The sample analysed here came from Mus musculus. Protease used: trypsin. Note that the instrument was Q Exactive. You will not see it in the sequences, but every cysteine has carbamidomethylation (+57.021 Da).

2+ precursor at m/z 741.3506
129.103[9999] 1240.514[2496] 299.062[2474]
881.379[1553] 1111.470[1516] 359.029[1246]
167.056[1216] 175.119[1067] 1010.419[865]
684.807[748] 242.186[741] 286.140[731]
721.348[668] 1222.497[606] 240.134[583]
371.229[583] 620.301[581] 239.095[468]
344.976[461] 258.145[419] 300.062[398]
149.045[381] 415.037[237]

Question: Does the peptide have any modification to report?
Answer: No, nothing to report.

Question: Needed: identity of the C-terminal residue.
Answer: That is arginine (R).

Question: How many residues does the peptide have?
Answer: Length: 12 residues.

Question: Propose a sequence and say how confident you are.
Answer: IKETECTSTQER [99%]

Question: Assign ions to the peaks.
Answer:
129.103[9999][none] 1240.514[2496][y10] 299.062[2474][none]
881.379[1553][y7] 1111.470[1516][y9] 359.029[1246][none]
167.056[1216][none] 175.119[1067][y1] 1010.419[865][y8]
684.807[748][y11^2+] 242.186[741][b2] 286.140[731][none]
721.348[668][y6] 1222.497[606][y10-H2O] 240.134[583][none]
371.229[583][b3] 620.301[581][y5] 239.095[468][none]
344.976[461][none] 258.145[419][none] 300.062[398][none]
149.045[381][none] 415.037[237][none]

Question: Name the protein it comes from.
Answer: Neutrophilic granule protein (Ngp, O08692), residues 71 to 82.